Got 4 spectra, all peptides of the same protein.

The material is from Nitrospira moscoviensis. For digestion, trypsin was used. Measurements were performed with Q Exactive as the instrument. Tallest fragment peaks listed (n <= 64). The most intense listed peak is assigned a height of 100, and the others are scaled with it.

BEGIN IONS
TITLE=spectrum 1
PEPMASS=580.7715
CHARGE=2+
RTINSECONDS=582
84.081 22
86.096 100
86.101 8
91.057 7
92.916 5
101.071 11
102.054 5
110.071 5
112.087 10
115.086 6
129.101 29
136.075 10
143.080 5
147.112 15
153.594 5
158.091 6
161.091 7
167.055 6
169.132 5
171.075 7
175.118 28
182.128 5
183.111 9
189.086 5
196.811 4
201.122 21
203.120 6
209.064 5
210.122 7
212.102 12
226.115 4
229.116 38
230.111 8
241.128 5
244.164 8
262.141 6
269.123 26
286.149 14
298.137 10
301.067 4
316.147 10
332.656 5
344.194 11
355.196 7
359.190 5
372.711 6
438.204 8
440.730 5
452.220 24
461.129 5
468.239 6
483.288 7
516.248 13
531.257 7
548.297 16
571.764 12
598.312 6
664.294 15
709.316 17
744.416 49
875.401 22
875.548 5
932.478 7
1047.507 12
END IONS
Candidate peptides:
1) ERPNPDYNR - 95%
Peak labels:
a1	102.05
imm R-NH3	112.09
imm Y	136.08
y1-NH3	158.09
y1	175.12
b2-NH3	269.12
b2	286.15
y5++	332.66
y7++	438.20
y3	452.22
y8++	516.25
precursor-H2O++	571.76
y5	664.29
b6	709.32
y7	875.40

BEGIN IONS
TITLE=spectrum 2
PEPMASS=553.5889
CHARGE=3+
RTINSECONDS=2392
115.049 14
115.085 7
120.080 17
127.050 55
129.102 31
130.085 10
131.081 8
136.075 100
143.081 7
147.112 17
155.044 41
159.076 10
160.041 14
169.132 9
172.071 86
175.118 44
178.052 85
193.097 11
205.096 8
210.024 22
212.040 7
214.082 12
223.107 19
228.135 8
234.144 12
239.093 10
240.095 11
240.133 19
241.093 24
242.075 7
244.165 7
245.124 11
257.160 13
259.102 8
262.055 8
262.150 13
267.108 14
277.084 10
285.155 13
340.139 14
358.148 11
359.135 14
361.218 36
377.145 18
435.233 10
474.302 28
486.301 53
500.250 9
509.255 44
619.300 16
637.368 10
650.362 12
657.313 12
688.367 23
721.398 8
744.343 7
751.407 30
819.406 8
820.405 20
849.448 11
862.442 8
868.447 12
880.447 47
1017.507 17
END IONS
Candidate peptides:
1) GNSYGYHENYLVSR - 99%
Peak labels:
imm Y	136.08
b2-NH3	155.04
b2	172.07
y1	175.12
b3-H2O	241.09
b3-NH3	242.08
y2-NH3	245.12
b3	259.10
y2	262.15
int HE	267.11
int GYH	358.15
y3	361.22
y4	474.30
y8-H2O++	500.25
y8++	509.26
y10++	619.30
y5	637.37
y12++	744.34
y6	751.41
y7-H2O	862.44
y7	880.45
y8	1017.51

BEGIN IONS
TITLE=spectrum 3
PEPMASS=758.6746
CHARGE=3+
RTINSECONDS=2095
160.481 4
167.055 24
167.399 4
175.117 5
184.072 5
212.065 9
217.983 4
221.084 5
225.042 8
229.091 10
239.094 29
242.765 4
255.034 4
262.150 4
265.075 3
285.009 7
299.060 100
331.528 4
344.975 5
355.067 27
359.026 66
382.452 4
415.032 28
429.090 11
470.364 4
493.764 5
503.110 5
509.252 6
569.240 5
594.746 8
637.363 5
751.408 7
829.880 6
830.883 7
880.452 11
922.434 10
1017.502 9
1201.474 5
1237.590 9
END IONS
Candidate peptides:
1) NNSDGKGNSYGYHENYLVSR - 99%
Peak labels:
y1	175.12
b2-NH3	212.07
b2	229.09
y2	262.15
y8++	509.25
y5	637.36
y6	751.41
y14++	829.88
y7	880.45
y16++	922.43
y8	1017.50
y10	1237.59

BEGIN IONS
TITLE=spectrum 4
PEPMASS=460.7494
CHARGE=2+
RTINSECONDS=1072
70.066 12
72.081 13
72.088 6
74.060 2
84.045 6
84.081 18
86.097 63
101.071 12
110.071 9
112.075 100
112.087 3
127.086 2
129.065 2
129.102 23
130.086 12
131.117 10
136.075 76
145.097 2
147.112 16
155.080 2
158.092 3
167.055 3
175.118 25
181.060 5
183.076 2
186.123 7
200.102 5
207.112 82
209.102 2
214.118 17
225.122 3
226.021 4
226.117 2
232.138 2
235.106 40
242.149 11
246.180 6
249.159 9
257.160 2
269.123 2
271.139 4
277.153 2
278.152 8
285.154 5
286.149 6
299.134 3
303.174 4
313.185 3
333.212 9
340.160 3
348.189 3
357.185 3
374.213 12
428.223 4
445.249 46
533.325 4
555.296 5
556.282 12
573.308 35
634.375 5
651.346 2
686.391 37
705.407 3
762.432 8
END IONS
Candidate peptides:
1) AYLQAAQR - 99%
Peak labels:
imm Q-NH3	84.05
imm L/I	86.10
imm Q	101.07
imm R-NH3	112.09
imm Y	136.08
y1-NH3	158.09
y1	175.12
int QA	200.10
a2	207.11
b2	235.11
int LQ	242.15
int YL-CO	249.16
int QAA	271.14
int YL	277.15
y2-NH3	286.15
y2	303.17
int LQA	313.19
b3	348.19
y3-NH3	357.19
y3	374.21
y4-NH3	428.22
y4	445.25
y5-NH3	556.28
y5	573.31
y6	686.39

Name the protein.
Pup deamidase/depupylase (dop, A0A0K2GGI6).

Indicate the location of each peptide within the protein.
ERPNPDYNR (74-82), NNSDGKGNSYGYHENYLVSR (146-165), GNSYGYHENYLVSR (152-165), AYLQAAQR (318-325).

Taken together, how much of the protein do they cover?
Coverage: 37 of 500 residues, 7%.